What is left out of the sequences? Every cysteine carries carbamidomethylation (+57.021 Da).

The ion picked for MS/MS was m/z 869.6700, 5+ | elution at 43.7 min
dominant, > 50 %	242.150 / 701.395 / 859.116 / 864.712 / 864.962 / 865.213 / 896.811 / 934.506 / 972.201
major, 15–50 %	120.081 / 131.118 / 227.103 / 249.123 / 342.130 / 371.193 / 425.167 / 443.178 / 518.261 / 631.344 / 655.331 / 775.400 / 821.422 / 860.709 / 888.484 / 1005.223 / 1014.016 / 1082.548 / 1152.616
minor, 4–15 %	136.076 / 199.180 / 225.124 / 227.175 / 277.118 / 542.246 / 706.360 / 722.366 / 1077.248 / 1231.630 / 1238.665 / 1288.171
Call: IQEFLSGLPEDTVLLLLNAIHFQGFWRNKFDPSLTQR picked at isotope +1
Certainty: 90%
Next best: none in contention
Mods: none | Molecular formula: C202H308N52O55 | Calculated mass: 4342.2903 Da | Matched intensity: 72% | Protein match: Alpha-2-antiplasmin (SERPINF2, P08697) | Location: 216-252
Assigned peaks:
120.081 immonium F
199.180 int LL-CO
225.124 b2-NH3
227.103 int PE
227.175 int LL
242.150 b2
249.123 int EF-CO
277.118 int EF
342.130 int PED
371.193 b3
443.178 int PEDT
518.261 b4
542.246 int PEDTV
631.344 b5
655.331 int PEDTVL
701.395 y6
775.400 b7
821.422 y20^3+
859.116 y21^3+
888.484 b8
896.811 y22^3+
934.506 y23^3+
972.201 y24^3+
1005.223 y25^3+
1014.016 y16^2+
1077.248 y27^3+
1082.548 y17^2+
1152.616 y29^3+
1231.630 y20^2+
1288.171 y21^2+

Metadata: Sample source (organism): Homo sapiens. Experimental condition: material: blood plasma; clinical group: obesity; extract: undepleted plasma digest. Proteins were cut into peptides with trypsin. The data were collected using HCD fragmentation.